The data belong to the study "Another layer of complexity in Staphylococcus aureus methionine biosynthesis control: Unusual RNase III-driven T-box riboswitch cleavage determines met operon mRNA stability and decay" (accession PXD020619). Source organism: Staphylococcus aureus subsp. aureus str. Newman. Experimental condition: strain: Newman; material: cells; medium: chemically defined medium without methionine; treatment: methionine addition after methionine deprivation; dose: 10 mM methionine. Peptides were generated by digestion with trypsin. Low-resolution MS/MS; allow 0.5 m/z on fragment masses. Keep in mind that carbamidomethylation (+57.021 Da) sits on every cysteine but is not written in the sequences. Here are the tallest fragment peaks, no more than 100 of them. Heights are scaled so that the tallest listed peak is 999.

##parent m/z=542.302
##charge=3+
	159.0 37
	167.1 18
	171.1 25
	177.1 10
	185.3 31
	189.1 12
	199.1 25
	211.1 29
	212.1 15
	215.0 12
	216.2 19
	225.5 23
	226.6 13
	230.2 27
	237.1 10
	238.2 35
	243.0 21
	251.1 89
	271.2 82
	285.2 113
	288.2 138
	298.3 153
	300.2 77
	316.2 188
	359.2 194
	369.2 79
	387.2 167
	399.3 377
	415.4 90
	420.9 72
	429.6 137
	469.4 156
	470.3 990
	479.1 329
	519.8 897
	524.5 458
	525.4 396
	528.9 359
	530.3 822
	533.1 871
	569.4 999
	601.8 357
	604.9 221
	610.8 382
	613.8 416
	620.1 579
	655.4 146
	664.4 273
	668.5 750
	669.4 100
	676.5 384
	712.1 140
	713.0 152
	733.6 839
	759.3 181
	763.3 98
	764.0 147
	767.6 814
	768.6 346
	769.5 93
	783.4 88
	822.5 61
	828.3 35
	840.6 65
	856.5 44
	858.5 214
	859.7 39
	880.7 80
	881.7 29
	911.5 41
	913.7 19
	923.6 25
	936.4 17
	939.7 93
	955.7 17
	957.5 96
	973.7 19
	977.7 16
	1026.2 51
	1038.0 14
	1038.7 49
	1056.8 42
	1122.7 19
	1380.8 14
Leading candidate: EAGFDPAAVVVVATIR[+10.0083] (prob. 99%)
PTMs: a heavy SILAC label on R16
Intensity explained: 56%
Bonds covered: 11 of 15
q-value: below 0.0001
Species: Staphylococcus aureus
Order not shown by the fragments: E1-A2, G3-F4, D5-A7
Peak annotations: 185.3 [y1], 230.2 [a3], 285.2 [y5^2], 298.3 [y2], 387.2 [b4-H2O], 399.3 [y3], 420.9 [b9-H2O^2], 429.6 [b9^2], 469.4 [y9^2], 470.3 [y4], 479.1 [b10^2], 519.8 [b11-H2O^2], 528.9 [b11^2], 569.4 [y5], 604.9 [b13-H2O^2], 610.8 [y12^2], 613.8 [b13^2], 655.4 [b14-H2O^2], 664.4 [b14^2], 668.5 [y6], 669.4 [y6 iso1], 712.1 [b15-H2O^2], 713.0 [y14^2], 759.3 [b8], 767.6 [y7], 768.6 [y7 iso1], 858.5 [b9], 859.7 [b9 iso1], 957.5 [b10]